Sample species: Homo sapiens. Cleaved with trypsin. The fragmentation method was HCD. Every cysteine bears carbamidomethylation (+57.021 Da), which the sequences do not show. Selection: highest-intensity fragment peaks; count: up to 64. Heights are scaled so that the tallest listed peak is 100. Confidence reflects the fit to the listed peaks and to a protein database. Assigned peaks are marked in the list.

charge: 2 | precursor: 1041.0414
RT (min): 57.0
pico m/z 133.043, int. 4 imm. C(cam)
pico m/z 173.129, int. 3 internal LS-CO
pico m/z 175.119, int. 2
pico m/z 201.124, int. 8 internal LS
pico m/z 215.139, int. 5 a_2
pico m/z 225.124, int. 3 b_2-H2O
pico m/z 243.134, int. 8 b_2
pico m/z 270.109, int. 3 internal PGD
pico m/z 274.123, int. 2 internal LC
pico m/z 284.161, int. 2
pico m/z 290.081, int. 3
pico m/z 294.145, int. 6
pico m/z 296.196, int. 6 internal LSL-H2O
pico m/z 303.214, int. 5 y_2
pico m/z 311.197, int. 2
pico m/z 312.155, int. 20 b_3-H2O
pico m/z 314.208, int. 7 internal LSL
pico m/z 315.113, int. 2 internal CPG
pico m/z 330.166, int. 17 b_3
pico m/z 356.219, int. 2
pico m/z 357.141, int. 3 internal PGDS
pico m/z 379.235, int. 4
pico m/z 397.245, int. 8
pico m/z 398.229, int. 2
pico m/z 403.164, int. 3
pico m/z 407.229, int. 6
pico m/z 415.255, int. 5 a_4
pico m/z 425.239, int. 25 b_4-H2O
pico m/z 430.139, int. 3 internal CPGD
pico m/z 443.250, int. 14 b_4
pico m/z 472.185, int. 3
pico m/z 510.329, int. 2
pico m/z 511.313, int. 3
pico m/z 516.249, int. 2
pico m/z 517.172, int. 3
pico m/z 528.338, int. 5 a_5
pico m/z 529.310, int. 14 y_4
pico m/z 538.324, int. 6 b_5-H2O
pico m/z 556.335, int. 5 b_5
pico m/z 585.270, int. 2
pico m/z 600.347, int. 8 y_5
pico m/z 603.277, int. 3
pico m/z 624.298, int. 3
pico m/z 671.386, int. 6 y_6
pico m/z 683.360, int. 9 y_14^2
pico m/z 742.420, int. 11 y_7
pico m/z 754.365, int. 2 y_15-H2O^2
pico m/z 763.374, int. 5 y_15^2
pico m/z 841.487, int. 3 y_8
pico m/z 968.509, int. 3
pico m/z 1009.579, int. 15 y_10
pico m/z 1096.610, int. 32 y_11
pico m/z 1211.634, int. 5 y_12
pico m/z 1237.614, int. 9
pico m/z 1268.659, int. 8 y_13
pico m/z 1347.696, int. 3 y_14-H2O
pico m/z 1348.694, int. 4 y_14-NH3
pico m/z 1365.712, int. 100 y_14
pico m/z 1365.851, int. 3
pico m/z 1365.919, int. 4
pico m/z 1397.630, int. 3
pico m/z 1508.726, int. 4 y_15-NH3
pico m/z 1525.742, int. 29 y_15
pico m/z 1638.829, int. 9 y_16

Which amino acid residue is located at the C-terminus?
K = lysine.

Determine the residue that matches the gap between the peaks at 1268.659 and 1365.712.
The gap comes to 97.053. The residue that fits is proline (P), residue mass 97.053.

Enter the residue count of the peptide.
Its length is 20 residues.

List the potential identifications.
{"ELSLLCPGDSPAVAAAPERK": 0.99}

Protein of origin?
Actin-like protein 7B (ACTL7B, Q9Y614), residues 358 to 377.

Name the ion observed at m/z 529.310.
m/z 529.310 is labelled y_4, which refers to the last 4 residues (PERK), charge 1+.

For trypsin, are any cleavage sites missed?
Yes: after R19 (1 in all).